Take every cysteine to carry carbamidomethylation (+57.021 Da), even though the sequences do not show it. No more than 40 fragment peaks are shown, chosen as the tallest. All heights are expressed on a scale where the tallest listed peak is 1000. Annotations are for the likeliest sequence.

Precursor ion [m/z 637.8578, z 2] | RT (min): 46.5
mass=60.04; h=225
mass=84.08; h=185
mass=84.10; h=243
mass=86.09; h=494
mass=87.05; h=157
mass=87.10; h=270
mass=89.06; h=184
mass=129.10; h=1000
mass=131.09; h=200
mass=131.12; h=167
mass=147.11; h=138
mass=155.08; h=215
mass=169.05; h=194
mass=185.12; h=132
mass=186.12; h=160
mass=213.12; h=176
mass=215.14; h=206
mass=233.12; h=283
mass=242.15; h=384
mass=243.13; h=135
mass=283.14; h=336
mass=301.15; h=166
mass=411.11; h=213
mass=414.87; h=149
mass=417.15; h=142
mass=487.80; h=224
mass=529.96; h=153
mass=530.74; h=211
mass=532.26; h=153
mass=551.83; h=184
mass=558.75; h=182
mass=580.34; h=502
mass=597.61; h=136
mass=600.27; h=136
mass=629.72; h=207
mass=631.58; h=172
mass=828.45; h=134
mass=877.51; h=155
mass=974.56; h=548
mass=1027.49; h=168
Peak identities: 147.11 -> y1 +K, 877.51 -> y7, 974.56 -> y8 +P, 487.80 -> y8++, 551.83 -> y9++ +K, 580.34 -> y10++ +G, 301.15 -> b3 +DGK, 129.10 -> y1-H2O, 283.14 -> b3-H2O, 84.08 -> imm(K-NH3), 86.09 -> imm(L/I)
Interpretation: DGKPYIQVNIK
Certainty: 0.99
Formula: C58H95N15O17
Theoretical neutral mass: 1273.7030 Da
Backbone bonds with an ion: 5 of 10
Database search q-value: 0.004
Precursor neutral mass: 1273.701 Da

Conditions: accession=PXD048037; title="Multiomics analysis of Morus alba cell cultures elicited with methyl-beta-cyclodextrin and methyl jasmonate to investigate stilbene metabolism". organism=Morus alba. The sample: material: suspension culture cells; extract: total protein, phenol extraction, tryptic digest. Digestion was done with trypsin. Acquisition: CID on 6550 iFunnel Q-TOF LC/MS.